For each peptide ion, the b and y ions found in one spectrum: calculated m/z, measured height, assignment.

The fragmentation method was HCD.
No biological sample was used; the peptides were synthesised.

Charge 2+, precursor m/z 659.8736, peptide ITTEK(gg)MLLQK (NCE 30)
[147.113 44][y1]  [215.139 46][b2]  [275.171 31][y2]  [316.187 1][b3]  [388.255 45][y3]  [437.763 7][y6²⁺]  [445.229 5][b4]  [501.340 28][y4]
[502.284 7][y7²⁺]  [552.808 67][y8²⁺]  [603.332 64][y9²⁺]  [632.380 46][y5]  [687.367 7][b5]  [818.408 14][b6]  [874.518 53][y6]  [931.492 22][b7]
[1003.560 38][y7]  [1044.576 12][b8]  [1104.608 100][y8]  [1172.634 7][b9]  [1205.656 36][y9]

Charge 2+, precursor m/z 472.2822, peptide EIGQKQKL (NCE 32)
[132.102 11][y1]  [243.134 14][b2]  [260.197 24][y2]  [322.708 1][y5²⁺]  [351.219 28][y6²⁺]  [388.255 12][y3]  [406.735 35][b7²⁺]  [407.761 20][y7²⁺]
[428.214 2][b4]  [516.350 32][y4]  [644.409 4][y5]  [701.430 100][y6]  [812.462 9][b7]  [814.515 4][y7]

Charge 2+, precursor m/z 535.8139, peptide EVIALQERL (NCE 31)
[132.102 8][y1]  [229.118 48][b2]  [273.156 1][y4²⁺]  [288.203 7][y2]  [329.698 8][y5²⁺]  [342.202 11][b3]  [365.216 3][y6²⁺]  [413.239 8][b4]
[417.246 17][y3]  [421.758 11][y7²⁺]  [545.304 58][y4]  [658.388 64][y5]  [729.425 100][y6]  [842.509 58][y7]

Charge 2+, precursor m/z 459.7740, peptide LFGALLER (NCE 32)
[175.119 12][y1]  [261.160 9][b2]  [304.162 3][y2]  [318.181 6][b3]  [389.218 2][b4]  [417.246 8][y3]  [530.330 11][y4]  [601.367 7][y5]
[658.388 100][y6]  [805.457 23][y7]

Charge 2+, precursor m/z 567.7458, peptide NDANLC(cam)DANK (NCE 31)
[147.113 27][y1]  [230.077 100][b2]  [261.156 25][y2]  [301.114 53][b3]  [332.193 23][y3]  [415.157 12][b4]  [447.220 30][y4]  [528.241 9][b5]
[607.250 76][y5]  [720.334 57][y6]  [834.377 81][y7]  [905.415 69][y8]  [1020.441 12][y9]

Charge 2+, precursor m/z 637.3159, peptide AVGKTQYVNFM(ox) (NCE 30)
[166.053 81][y1]  [171.113 18][b2]  [228.134 3][b3]  [313.122 100][y2]  [356.229 6][b4]  [374.703 2][b7²⁺]  [424.237 2][b8²⁺]  [427.165 27][y3]
[457.277 6][b5]  [481.259 4][b9²⁺]  [526.233 8][y4]  [554.793 6][b10²⁺]  [585.336 14][b6]  [689.296 6][y5]  [748.399 21][b7]  [847.467 26][b8]
[961.510 25][b9]  [1103.519 18][y9]  [1108.579 8][b10]

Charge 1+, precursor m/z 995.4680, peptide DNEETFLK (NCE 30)
[147.113 20][y1]  [260.197 50][y2]  [359.120 72][b3]  [407.265 93][y3]  [488.162 48][b4]  [508.313 97][y4]  [589.210 100][b5]  [637.356 34][y5]
[736.278 48][b6]  [880.441 29][y7]

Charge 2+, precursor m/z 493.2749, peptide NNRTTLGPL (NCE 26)
[132.102 1][y1]  [229.093 1][b2]  [229.155 78][y2]  [286.176 45][y3]  [379.201 3][b7²⁺]  [385.194 4][b3]  [399.260 4][y4]  [427.728 8][b8²⁺]
[486.242 3][b4]  [587.290 11][b5]  [700.374 56][b6]  [757.395 100][b7]  [871.500 2][y8]

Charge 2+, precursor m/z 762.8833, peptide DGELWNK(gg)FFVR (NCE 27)
[173.056 9][b2]  [175.119 28][y1]  [274.187 15][y2]  [302.098 84][b3]  [415.182 35][b4]  [421.256 28][y3]  [462.756 1][y6²⁺]  [555.796 29][y7²⁺]
[568.324 40][y4]  [601.262 18][b5]  [612.338 41][y8²⁺]  [676.859 6][y9²⁺]  [705.370 13][y10²⁺]  [715.305 5][b6]  [810.462 30][y5]  [924.505 100][y6]
[957.442 12][b7]  [1104.511 6][b8]  [1110.584 96][y7]  [1223.668 17][y8]  [1251.579 4][b9]  [1350.648 7][b10]

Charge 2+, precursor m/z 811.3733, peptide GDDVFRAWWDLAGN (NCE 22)
[133.061 34][y1]  [173.056 20][b2]  [190.082 52][y2]  [261.119 81][y3]  [288.083 5][b3]  [374.203 27][y4]  [387.151 9][b4]  [489.230 40][y5]
[534.219 4][b5]  [567.262 2][b9²⁺]  [624.775 27][b10²⁺]  [667.836 13][y11²⁺]  [675.310 49][y6]  [681.317 64][b11²⁺]  [690.321 21][b6]  [716.836 100][b12²⁺]
[745.347 47][b13²⁺]  [761.358 26][b7]  [861.389 11][y7]  [932.426 5][y8]  [947.437 66][b8]  [1088.527 8][y9]  [1133.516 57][b9]  [1235.596 12][y10]
[1248.543 38][b10]  [1361.627 69][b11]  [1432.664 42][b12]  [1489.686 10][b13]